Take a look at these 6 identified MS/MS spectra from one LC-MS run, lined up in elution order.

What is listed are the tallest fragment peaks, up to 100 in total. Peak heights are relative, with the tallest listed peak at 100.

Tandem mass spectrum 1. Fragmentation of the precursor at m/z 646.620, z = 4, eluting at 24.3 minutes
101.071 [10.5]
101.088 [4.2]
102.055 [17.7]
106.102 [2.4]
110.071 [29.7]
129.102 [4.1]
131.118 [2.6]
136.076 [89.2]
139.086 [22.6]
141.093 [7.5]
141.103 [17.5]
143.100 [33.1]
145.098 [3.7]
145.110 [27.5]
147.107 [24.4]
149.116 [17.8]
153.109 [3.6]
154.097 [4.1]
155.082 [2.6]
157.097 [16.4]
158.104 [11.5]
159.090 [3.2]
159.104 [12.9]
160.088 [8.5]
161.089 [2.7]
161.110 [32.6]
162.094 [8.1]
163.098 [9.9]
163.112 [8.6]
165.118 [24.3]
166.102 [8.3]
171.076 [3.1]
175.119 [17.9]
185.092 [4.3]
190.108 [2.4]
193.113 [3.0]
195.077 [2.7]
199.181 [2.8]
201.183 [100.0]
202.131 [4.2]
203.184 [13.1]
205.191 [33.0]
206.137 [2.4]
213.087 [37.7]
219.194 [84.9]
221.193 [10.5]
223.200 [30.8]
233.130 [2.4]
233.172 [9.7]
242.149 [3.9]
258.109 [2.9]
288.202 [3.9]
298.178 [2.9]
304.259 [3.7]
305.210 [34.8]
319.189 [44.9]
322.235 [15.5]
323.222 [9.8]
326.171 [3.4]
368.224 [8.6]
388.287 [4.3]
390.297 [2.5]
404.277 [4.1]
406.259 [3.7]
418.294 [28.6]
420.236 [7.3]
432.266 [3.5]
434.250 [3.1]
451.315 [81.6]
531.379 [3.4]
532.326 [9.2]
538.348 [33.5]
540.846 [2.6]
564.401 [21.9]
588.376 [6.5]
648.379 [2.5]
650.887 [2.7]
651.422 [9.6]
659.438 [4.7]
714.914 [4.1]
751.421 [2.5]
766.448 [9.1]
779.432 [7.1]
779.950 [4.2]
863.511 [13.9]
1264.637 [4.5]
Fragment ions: 451.315 [y1]; 538.348 [y2]; 651.422 [y3]; 766.448 [y4]; 863.511 [y5]; 432.266 [y5++]; 418.294 [b1]; 650.887 [b6++]; 714.914 [b7++]; 779.432 [b8++]; 540.846 [b4-H2O++]; 390.297 [a1]; 326.171 [internal-PDL]; 101.071 [imm Q]; 102.055 [imm E]; 136.076 [imm Y]; 305.210 [tag ion]
Putative IDs:
1. (itraq8)-LK(itraq8)FTSDQEYPDLSK(itraq8): 0.90
Formula: C96[13C]21H187N26[15N]3O35

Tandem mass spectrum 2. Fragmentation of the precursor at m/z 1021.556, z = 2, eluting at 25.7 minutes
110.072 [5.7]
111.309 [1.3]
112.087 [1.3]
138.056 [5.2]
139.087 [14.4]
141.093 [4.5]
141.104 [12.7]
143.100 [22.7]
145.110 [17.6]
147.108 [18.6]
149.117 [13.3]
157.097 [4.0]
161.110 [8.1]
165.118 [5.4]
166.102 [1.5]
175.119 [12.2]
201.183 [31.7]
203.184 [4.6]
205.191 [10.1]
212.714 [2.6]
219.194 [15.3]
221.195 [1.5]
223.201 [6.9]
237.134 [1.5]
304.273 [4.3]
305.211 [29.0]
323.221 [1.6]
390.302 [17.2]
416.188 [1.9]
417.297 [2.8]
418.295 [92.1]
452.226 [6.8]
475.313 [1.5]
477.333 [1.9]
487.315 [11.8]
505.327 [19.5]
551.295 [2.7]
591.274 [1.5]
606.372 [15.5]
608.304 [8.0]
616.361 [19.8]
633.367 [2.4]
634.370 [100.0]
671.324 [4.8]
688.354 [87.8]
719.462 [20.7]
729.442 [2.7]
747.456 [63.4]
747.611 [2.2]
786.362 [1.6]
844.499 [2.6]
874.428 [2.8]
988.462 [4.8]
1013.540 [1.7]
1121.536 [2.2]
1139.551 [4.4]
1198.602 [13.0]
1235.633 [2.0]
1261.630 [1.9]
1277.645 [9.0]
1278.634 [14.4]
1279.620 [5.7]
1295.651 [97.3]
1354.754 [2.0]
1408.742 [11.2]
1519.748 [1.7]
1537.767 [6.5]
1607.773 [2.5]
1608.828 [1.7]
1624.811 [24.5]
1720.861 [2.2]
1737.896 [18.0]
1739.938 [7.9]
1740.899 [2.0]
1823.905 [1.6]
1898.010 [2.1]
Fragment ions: 175.119 [y1]; 452.226 [y4]; 551.295 [y5]; 688.354 [y6]; 988.462 [y9]; 1198.602 [y11]; 1295.651 [y12]; 1408.742 [y13]; 1537.767 [y14]; 1624.811 [y15]; 418.295 [b1]; 505.327 [b2]; 634.370 [b3]; 747.456 [b4]; 1354.754 [b10]; 671.324 [y6-NH3]; 1277.645 [y12-H2O]; 1278.634 [y12-NH3]; 1607.773 [y15-NH3]; 487.315 [b2-H2O]; 616.361 [b3-H2O]; 729.442 [b4-H2O]; 390.302 [a1]; 477.333 [a2]; 606.372 [a3]; 719.462 [a4]; 157.097 [internal-VG]; 237.134 [internal-HV]; 608.304 [internal-PPINAD]; 110.072 [imm H]; 112.087 [imm R-NH3]; 305.211 [tag ion]
Putative IDs:
1. (itraq8)-ISELPPINADHVGGYR: 0.99
Formula: C84[13C]7H144N25[15N]O27

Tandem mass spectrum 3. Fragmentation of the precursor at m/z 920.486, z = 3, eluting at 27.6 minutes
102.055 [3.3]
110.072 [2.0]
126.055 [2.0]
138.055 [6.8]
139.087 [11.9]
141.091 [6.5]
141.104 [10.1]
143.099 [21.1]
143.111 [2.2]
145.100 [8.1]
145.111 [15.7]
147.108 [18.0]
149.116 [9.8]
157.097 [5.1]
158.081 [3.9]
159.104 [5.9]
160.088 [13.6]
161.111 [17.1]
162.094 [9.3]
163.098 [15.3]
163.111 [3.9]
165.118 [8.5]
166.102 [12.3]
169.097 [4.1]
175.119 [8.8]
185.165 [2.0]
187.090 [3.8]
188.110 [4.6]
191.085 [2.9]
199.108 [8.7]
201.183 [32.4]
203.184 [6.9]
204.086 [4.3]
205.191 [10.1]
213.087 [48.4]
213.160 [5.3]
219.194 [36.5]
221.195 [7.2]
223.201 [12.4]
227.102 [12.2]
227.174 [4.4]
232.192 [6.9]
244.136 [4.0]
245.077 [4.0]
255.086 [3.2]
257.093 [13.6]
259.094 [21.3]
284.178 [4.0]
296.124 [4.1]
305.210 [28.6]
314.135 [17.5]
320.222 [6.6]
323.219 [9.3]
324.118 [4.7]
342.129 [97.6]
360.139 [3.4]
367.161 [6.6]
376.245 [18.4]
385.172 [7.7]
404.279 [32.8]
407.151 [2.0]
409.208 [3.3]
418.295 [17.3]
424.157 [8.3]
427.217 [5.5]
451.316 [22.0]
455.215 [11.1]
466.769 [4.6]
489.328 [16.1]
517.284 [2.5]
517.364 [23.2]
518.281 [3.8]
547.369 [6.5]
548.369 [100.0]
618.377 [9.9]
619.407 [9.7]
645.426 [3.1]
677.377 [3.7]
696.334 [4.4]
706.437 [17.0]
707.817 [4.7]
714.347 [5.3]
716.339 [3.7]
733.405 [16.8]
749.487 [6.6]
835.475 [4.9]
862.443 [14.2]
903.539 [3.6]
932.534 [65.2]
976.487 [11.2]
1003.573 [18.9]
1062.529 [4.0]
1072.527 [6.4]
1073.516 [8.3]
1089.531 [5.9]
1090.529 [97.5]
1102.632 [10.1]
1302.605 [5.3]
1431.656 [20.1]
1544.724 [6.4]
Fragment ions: 451.316 [y1]; 548.369 [y2]; 619.407 [y3]; 706.437 [y4]; 835.475 [y5]; 932.534 [y6]; 466.769 [y6++]; 1003.573 [y7]; 1102.632 [y8]; 376.245 [b1]; 489.328 [b2]; 618.377 [b3]; 733.405 [b4]; 862.443 [b5]; 976.487 [b7]; 1090.529 [b8]; 1302.605 [b10]; 1431.656 [b11]; 1544.724 [b12]; 1062.529 [y18-H2O++]; 1072.527 [b8-H2O]; 1073.516 [b8-NH3]; 296.124 [internal-PES-H2O]; 314.135 [internal-PES]; 324.118 [internal-PDE-H2O]; 342.129 [internal-PDE]; 385.172 [internal-APES]; 455.215 [internal-PDEI]; 102.055 [imm E]; 305.210 [tag ion]
Putative IDs:
1. (itraq8)-AIEDEGGNPDEIIVAPESAPK(itraq8): 0.99
Formula: C106[13C]14H195N29[15N]2O42

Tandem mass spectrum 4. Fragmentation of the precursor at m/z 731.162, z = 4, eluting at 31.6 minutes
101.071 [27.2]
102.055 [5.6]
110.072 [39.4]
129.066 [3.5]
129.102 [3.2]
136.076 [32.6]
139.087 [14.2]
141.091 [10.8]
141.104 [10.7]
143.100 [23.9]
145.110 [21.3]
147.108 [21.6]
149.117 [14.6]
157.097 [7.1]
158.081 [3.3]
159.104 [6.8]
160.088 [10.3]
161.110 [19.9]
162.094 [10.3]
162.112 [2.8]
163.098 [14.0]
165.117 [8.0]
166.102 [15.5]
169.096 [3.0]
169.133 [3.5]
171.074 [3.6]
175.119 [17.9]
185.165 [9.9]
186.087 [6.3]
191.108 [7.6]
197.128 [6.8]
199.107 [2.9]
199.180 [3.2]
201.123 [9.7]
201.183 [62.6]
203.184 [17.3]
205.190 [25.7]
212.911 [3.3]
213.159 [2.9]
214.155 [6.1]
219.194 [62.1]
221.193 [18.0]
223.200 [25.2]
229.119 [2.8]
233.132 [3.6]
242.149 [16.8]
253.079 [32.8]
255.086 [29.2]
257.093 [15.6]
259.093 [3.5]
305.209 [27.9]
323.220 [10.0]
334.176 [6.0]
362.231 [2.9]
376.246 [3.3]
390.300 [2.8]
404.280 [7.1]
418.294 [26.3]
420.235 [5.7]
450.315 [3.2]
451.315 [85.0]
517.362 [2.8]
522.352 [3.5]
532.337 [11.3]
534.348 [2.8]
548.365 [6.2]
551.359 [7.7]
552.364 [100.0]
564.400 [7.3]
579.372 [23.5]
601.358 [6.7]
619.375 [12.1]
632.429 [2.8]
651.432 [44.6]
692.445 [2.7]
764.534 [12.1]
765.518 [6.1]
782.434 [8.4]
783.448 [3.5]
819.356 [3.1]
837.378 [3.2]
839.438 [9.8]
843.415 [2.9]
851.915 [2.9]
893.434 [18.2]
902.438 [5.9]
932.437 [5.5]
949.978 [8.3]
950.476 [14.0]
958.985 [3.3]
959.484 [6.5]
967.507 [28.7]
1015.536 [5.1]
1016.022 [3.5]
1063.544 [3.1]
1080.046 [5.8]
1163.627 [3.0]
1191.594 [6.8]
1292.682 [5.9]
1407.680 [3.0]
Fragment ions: 451.315 [y1]; 552.364 [y2]; 651.432 [y3]; 418.294 [b1]; 532.337 [b2]; 619.375 [b3]; 782.434 [b4]; 967.507 [b6]; 1163.627 [b8]; 1292.682 [b9]; 1407.680 [b10]; 851.915 [b13++]; 902.438 [b14++]; 958.985 [b15++]; 1015.536 [b16++]; 534.348 [y2-H2O]; 551.359 [y7-NH3++]; 601.358 [b3-H2O]; 950.476 [b6-NH3]; 843.415 [b13-NH3++]; 893.434 [b14-H2O++]; 949.978 [b15-H2O++]; 390.300 [a1]; 101.071 [imm Q]; 102.055 [imm E]; 110.072 [imm H]; 136.076 [imm Y]; 305.209 [tag ion]; 959.484 [b15++ 13C]
Putative IDs:
1. (itraq8)-LNSYGQPVEDHSATLLQIVTK(itraq8): 0.99
Formula: C116[13C]14H213N33[15N]2O40

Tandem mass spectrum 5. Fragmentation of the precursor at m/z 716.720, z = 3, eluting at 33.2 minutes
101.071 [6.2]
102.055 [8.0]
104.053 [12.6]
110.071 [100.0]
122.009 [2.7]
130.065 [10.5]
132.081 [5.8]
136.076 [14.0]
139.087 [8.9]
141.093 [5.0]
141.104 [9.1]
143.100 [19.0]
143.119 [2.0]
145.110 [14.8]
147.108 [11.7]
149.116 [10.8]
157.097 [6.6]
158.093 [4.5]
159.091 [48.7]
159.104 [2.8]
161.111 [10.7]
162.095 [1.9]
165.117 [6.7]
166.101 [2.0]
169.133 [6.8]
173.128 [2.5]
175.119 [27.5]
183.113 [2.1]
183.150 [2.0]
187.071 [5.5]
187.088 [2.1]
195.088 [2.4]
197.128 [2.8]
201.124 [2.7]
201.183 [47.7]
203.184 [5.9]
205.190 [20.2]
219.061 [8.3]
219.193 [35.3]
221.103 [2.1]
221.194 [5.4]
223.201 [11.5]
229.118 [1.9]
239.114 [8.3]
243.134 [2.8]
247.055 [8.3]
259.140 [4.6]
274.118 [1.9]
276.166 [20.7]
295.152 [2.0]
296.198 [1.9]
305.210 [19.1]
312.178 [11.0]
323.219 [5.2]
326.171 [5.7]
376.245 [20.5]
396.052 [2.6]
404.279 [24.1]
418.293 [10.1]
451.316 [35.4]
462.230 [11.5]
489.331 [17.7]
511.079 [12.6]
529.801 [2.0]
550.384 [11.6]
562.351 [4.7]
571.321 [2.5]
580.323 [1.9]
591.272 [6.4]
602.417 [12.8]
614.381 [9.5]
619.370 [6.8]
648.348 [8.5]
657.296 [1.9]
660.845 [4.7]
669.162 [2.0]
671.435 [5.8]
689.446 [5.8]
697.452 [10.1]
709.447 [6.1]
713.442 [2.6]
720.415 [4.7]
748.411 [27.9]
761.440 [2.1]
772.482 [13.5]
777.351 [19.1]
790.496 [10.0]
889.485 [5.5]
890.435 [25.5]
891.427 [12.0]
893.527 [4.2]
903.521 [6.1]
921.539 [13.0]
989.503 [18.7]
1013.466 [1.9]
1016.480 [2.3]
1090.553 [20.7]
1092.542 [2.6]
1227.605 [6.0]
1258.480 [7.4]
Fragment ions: 175.119 [y1]; 276.166 [y2]; 462.230 [y4]; 591.272 [y5]; 777.351 [y6]; 890.435 [y7]; 989.503 [y8]; 1090.553 [y9]; 1227.605 [y10]; 376.245 [b1]; 489.331 [b2]; 602.417 [b3]; 689.446 [b4]; 790.496 [b5]; 921.539 [b6]; 529.801 [b7++]; 580.323 [b8++]; 158.093 [y1-NH3]; 259.140 [y2-NH3]; 671.435 [b4-H2O]; 772.482 [b5-H2O]; 903.521 [b6-H2O]; 571.321 [b8-H2O++]; 173.128 [internal-LS-CO]; 183.113 [internal-LS-H2O]; 187.071 [internal-EG]; 201.124 [internal-LS]; 221.103 [internal-HT-H2O]; 239.114 [internal-HT]; 102.055 [imm E]; 104.053 [imm M]; 110.071 [imm H]; 159.091 [imm W]; 305.210 [tag ion]
Putative IDs:
1. (itraq8)-ALLSTMHTVLWEGETR: 0.99
Formula: C88[13C]7H154N25[15N]O28S

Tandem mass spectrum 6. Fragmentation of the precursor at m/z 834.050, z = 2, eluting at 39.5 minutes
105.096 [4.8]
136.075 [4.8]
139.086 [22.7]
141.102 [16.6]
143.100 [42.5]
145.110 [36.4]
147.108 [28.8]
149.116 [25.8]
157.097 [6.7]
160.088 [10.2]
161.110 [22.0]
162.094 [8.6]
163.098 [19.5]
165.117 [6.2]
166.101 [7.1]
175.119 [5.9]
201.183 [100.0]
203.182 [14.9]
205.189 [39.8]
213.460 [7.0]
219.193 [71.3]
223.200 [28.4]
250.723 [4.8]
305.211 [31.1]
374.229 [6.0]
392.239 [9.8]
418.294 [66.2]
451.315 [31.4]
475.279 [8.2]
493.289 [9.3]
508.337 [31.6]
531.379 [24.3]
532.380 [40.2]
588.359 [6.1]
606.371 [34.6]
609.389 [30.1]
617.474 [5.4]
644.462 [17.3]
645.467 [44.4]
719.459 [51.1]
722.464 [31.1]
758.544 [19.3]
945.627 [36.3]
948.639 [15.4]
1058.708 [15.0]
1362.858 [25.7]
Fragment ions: 451.315 [y1]; 508.337 [y2]; 609.389 [y3]; 722.464 [y4]; 948.639 [y6]; 392.239 [b1]; 493.289 [b2]; 606.371 [b3]; 719.459 [b4]; 945.627 [b6]; 1058.708 [b7]; 475.279 [b2-H2O]; 588.359 [b3-H2O]; 305.211 [tag ion]
Putative IDs:
1. (itraq8)-STLLLLLTGK(itraq8): 0.99
Formula: C63[13C]14H139N17[15N]2O20

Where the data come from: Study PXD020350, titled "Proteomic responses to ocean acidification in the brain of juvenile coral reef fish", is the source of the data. The sample derives from Acanthochromis polyacanthus. Conditions of this sample: material: whole brain; time: juvenile, 5 weeks old; extract: protein, tryptic peptides, SCX fractionated; mixed channels: control and elevated CO2 (short-term, long-term, inter-generational) for sensitive and tolerant parental phenotypes. The proteins were cleaved with trypsin. Instrument | Q Exactive HF.